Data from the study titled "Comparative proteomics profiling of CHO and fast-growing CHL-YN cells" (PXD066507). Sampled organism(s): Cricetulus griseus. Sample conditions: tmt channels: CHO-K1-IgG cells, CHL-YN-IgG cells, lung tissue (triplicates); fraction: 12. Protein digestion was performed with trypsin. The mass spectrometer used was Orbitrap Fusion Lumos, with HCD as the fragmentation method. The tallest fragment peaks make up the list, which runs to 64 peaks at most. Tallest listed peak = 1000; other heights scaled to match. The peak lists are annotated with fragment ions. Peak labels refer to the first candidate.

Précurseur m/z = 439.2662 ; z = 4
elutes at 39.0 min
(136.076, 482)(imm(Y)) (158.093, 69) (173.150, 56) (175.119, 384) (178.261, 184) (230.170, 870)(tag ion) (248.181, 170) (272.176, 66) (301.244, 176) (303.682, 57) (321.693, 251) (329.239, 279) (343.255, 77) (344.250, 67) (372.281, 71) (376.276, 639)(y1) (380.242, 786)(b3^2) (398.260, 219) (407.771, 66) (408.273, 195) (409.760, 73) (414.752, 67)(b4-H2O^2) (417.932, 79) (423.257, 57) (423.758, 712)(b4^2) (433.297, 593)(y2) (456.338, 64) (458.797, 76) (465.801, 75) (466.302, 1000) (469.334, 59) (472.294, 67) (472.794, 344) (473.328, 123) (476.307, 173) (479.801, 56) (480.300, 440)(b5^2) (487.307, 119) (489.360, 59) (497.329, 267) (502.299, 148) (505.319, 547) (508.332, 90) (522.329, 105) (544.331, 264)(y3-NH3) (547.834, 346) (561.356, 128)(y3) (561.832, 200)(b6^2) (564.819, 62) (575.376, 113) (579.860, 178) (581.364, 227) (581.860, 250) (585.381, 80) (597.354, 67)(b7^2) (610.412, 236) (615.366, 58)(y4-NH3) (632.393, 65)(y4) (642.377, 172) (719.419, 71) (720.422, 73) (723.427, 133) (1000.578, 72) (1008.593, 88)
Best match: [TMT6plex]-GK[TMT6plex]DSLYAQGK[TMT6plex] (high, 99%)
Chemical formula: C70[13C]12H135N16[15N]3O22
Calculated mass: 1753.0343 Da
Explained intensity: 40%
Bond coverage: 7 of 9
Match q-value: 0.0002